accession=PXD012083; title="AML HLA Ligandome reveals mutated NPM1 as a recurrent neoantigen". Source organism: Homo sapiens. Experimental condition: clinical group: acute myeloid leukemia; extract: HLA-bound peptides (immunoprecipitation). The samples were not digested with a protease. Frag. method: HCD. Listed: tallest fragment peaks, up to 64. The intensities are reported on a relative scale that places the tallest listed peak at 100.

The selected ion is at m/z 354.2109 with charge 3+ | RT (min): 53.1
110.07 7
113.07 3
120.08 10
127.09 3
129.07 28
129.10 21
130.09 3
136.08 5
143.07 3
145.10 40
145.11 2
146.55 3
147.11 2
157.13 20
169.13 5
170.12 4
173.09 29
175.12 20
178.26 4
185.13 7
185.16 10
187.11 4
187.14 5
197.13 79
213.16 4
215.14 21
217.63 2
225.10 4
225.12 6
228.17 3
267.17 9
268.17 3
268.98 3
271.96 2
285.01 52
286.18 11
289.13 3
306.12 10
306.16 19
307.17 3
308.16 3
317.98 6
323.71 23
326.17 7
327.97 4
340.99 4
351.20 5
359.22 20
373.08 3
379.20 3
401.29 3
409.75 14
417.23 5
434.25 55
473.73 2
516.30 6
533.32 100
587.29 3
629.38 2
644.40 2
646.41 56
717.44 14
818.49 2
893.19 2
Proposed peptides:
  EITAIVKMR, almost certain
Formula: C46H85N13O13S; Theoretical neutral mass: 1059.6111 Da; Share of listed intensity explained: 63%; Bond coverage: 7 of 8; Species: Homo sapiens; Observed mass: 1059.611 Da
Fragment assignments:
110.07 7 none
113.07 3 none
120.08 10 none
127.09 3 none
129.07 28 none
129.10 21 none
130.09 3 none
136.08 5 none
143.07 3 none
145.10 40 internal TA-CO
145.11 2 none
146.55 3 none
147.11 2 none
157.13 20 internal AI-CO
169.13 5 none
170.12 4 none
173.09 29 internal TA
175.12 20 y1
178.26 4 none
185.13 7 internal AI
185.16 10 internal IV-CO
187.11 4 none
187.14 5 none
197.13 79 none
213.16 4 internal IV
215.14 21 a2
217.63 2 y3++
225.10 4 none
225.12 6 b2-H2O
228.17 3 internal VK
267.17 9 y4++
268.17 3 internal ITA-H2O
268.98 3 none
271.96 2 none
285.01 52 none
286.18 11 internal ITA
289.13 3 y2-NH3
306.12 10 none
306.16 19 y2
307.17 3 none
308.16 3 none
317.98 6 none
323.71 23 y5++
326.17 7 b3-H2O
327.97 4 none
340.99 4 none
351.20 5 none
359.22 20 y6++
373.08 3 none
379.20 3 none
401.29 3 none
409.75 14 y7++
417.23 5 y3-NH3
434.25 55 y3
473.73 2 none
516.30 6 y4-NH3
533.32 100 y4
587.29 3 none
629.38 2 y5-NH3
644.40 2 none
646.41 56 y5
717.44 14 y6
818.49 2 y7
893.19 2 none